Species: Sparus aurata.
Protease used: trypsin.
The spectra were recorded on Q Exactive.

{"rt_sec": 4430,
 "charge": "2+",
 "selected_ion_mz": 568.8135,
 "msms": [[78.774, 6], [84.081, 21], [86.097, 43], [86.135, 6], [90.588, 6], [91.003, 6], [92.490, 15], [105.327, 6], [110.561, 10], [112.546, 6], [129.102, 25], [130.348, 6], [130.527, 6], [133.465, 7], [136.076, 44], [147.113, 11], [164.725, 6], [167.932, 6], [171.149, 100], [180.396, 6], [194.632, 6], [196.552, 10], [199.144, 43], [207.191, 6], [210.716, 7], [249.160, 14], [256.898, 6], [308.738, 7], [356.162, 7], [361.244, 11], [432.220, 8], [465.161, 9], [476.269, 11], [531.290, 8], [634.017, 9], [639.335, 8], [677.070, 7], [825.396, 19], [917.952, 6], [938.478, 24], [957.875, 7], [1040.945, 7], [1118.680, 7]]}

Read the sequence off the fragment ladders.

Neutral mass 1135.612 Da (precursor m/z 568.8135, 2+).

Here is the y series, read from the C-terminus and starting from water plus a proton (19.018):
y1 147.113: +128.095 = K
y3 361.244: +214.131 = perhaps L/I + T (order unknown)
y4 476.269: +115.025 = D
y5 639.335: +163.066 = Y
y ion 825.396: +186.061 = perhaps W, or A + D, or E + G (order unknown)
y ion 938.478: +113.082 = L/I
From the last y ion up to MH+: 198.14 = maybe V + V

Result: <198.14>L<186.061>YD<214.131>K, incomplete where a mass is shown. Any L could be I.

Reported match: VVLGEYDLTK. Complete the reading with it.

VV accounts for the 198.14 gap (calc. 198.137).
GE accounts for the 186.061 gap (calc. 186.064).
LT accounts for the 214.131 gap (calc. 214.132).
Whole peptide: calculated 1135.612 Da, measured 1135.612.

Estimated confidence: 0.99
Fragment matches: 147.11 is y1+ | 361.24 is y3+ | 476.27 is y4+ | 639.34 is y5+ | 825.40 is y7+ | 938.48 is y8+ | 199.14 is b2+ | 129.10 is y1-H2O+ | 171.15 is a2+ | 465.16 is internal GEYD | 84.08 is Imm-K-NH3 | 86.10 is Imm-L/I | 136.08 is Imm-Y